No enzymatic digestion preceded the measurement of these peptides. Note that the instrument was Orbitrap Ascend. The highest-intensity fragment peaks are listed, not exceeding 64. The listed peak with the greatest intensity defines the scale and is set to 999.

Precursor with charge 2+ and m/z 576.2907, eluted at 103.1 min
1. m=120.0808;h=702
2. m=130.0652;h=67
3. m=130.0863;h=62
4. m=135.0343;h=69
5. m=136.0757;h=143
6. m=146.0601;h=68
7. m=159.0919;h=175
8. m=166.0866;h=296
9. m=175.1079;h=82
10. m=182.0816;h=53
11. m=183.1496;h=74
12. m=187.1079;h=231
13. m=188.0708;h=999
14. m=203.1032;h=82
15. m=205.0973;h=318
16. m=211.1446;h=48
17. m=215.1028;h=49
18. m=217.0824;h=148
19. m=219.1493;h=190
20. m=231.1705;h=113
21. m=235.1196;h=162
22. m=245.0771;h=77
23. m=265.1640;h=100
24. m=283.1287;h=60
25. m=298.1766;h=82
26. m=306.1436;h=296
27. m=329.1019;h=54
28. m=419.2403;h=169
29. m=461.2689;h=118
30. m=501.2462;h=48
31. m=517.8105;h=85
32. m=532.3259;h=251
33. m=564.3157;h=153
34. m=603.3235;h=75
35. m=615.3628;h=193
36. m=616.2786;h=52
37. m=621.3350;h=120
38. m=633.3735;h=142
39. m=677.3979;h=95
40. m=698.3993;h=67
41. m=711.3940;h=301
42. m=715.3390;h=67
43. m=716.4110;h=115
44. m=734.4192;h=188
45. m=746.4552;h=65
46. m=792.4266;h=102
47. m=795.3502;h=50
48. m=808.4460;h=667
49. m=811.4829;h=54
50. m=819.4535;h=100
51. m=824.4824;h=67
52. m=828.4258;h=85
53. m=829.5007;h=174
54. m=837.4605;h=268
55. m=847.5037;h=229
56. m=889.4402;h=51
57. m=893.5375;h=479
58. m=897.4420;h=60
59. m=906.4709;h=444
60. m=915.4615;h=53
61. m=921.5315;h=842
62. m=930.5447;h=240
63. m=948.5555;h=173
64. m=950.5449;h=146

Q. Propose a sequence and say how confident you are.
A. DVYTHVLSAF [0.99]

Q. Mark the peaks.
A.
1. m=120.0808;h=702 [Imm-F]
2. m=130.0652;h=67 [?]
3. m=130.0863;h=62 [?]
4. m=135.0343;h=69 [?]
5. m=136.0757;h=143 [Imm-Y]
6. m=146.0601;h=68 [?]
7. m=159.0919;h=175 [?]
8. m=166.0866;h=296 [y1]
9. m=175.1079;h=82 [?]
10. m=182.0816;h=53 [?]
11. m=183.1496;h=74 [?]
12. m=187.1079;h=231 [a2]
13. m=188.0708;h=999 [?]
14. m=203.1032;h=82 [?]
15. m=205.0973;h=318 [?]
16. m=211.1446;h=48 [?]
17. m=215.1028;h=49 [b2]
18. m=217.0824;h=148 [?]
19. m=219.1493;h=190 [?]
20. m=231.1705;h=113 [?]
21. m=235.1196;h=162 [?]
22. m=245.0771;h=77 [?]
23. m=265.1640;h=100 [?]
24. m=283.1287;h=60 [?]
25. m=298.1766;h=82 [?]
26. m=306.1436;h=296 [y3-H2O]
27. m=329.1019;h=54 [?]
28. m=419.2403;h=169 [?]
29. m=461.2689;h=118 [?]
30. m=501.2462;h=48 [?]
31. m=517.8105;h=85 [?]
32. m=532.3259;h=251 [?]
33. m=564.3157;h=153 [?]
34. m=603.3235;h=75 [?]
35. m=615.3628;h=193 [?]
36. m=616.2786;h=52 [b5]
37. m=621.3350;h=120 [?]
38. m=633.3735;h=142 [?]
39. m=677.3979;h=95 [?]
40. m=698.3993;h=67 [?]
41. m=711.3940;h=301 [?]
42. m=715.3390;h=67 [b6]
43. m=716.4110;h=115 [?]
44. m=734.4192;h=188 [?]
45. m=746.4552;h=65 [?]
46. m=792.4266;h=102 [?]
47. m=795.3502;h=50 [?]
48. m=808.4460;h=667 [?]
49. m=811.4829;h=54 [?]
50. m=819.4535;h=100 [?]
51. m=824.4824;h=67 [?]
52. m=828.4258;h=85 [b7]
53. m=829.5007;h=174 [?]
54. m=837.4605;h=268 [?]
55. m=847.5037;h=229 [?]
56. m=889.4402;h=51 [?]
57. m=893.5375;h=479 [?]
58. m=897.4420;h=60 [b8-H2O]
59. m=906.4709;h=444 [?]
60. m=915.4615;h=53 [b8]
61. m=921.5315;h=842 [?]
62. m=930.5447;h=240 [?]
63. m=948.5555;h=173 [?]
64. m=950.5449;h=146 [?]
Another precursor seems to contribute: TTIPHALLTW/2 at m/z 576.82, with 203.1032 b2, 205.0973 y1, 621.3350 b6, 734.4192 b7, 837.4605 y7, 847.5037 b8, 948.5555 b9, 950.5449 y8